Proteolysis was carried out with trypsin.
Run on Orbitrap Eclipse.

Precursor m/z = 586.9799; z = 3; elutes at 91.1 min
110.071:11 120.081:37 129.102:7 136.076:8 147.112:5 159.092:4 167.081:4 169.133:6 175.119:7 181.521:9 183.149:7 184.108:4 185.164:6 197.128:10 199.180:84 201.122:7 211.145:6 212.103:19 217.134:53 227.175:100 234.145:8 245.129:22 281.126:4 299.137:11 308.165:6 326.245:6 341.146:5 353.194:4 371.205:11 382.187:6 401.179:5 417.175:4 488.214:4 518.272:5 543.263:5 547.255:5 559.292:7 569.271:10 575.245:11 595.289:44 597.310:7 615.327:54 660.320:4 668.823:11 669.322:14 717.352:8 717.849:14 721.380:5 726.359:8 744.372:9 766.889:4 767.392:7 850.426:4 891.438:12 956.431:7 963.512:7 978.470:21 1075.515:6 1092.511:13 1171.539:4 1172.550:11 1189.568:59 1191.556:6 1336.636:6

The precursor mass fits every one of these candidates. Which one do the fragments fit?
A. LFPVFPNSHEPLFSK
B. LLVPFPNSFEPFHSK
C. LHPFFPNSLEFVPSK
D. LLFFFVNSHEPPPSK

Answer: B
Matched b and y ions stand at 2 for A, 18 for B, 3 for C and 4 for D.

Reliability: confident, 99%
Ions assigned: 147.112 [y1+] | 234.145 [y2+] | 371.205 [y3+] | 518.272 [y4+] | 615.327 [y5+] | 308.165 [y5++] | 744.372 [y6+] | 891.438 [y7+] | 978.470 [y8+] | 1092.511 [y9+] | 1189.568 [y10+] | 595.289 [y10++] | 1336.636 [y11+] | 668.823 [y11++] | 717.352 [y12++] | 766.889 [y13++] | 227.175 [b2+] | 326.245 [b3+] | 129.102 [y1-H2O+] | 353.194 [y3-H2O+] | 597.310 [y5-H2O+] | 726.359 [y6-H2O+] | 1171.539 [y10-H2O+] | 1172.550 [y10-NH3+] | 199.180 [a2+] | 169.133 [VP-CO internal] | 184.108 [PN-CO internal] | 197.128 [VP internal] | 212.103 [PN internal] | 217.134 [PF-CO internal] | 245.129 [PF internal] | 281.126 [PNS-H2O internal] | 299.137 [PNS internal] | 382.187 [PFH internal] | 575.245 [PNSFE internal] | 110.071 [imm. H] | 120.081 [imm. F] | 669.322 [y11++ isotope] | 717.849 [y12++ isotope] | 767.392 [y13++ isotope]